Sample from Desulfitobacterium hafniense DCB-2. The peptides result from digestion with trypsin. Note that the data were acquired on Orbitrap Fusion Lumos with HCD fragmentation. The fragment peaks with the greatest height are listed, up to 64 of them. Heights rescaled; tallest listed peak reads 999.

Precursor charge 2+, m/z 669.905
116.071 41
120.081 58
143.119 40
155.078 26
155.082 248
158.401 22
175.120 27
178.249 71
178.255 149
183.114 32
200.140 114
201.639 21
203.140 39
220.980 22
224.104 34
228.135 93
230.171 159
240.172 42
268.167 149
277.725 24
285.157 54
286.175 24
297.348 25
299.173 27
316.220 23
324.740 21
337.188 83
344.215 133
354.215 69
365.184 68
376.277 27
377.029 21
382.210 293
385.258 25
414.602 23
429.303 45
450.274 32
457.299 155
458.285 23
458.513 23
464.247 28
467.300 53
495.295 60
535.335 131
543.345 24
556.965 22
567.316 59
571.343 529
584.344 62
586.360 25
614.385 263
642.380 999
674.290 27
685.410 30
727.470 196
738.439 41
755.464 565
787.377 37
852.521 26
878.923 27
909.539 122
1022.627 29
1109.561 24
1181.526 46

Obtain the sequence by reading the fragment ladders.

Precursor m/z 669.905, charge 2+, neutral mass 1337.795 Da.

The b series is read from the N-terminus and starts from a proton (1.007):
b1 344.215: +343.208 = N with the terminal +229.16
b2 457.299: +113.084 = L/I
b3 571.343: +114.044 = N
b4 642.380: +71.037 = A
b5 755.464: +113.084 = L/I
b6 852.521: +97.057 = P
b7 909.539: +57.018 = G
b8 1022.627: +113.088 = L/I
End of the b ladder to MH+ - H2O: 298.17 = a gap, not read here

Together the steps give [TMT6plex]-NLNALPGL<298.17>, with each open stretch written as its mass. L stands for leucine or isoleucine, which have the same mass.

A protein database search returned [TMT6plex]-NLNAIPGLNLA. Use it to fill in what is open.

Gap 298.17 -> NLA (298.164)
Calculated mass 1337.787 Da; observed 1337.795 Da.

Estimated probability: 0.99
Annotated peaks: 155.08 (internal-PG), 200.14 (internal-LN-28), 203.14 (y2), 228.14 (internal-LN), 230.17 (whole tag), 268.17 (internal-IPG), 285.16 (internal-GLN), 299.17 (y3-18), 316.22 (a1), 344.22 (b1), 382.21 (internal-PGLN), 429.30 (a2), 457.30 (b2), 495.30 (internal-PGLNL), 543.35 (a3), 567.32 (y6-17), 571.34 (b3), 584.34 (y6), 614.39 (a4), 642.38 (b4), 727.47 (a5), 738.44 (b5-17), 755.46 (b5), 852.52 (b6), 909.54 (b7), 1022.63 (b8)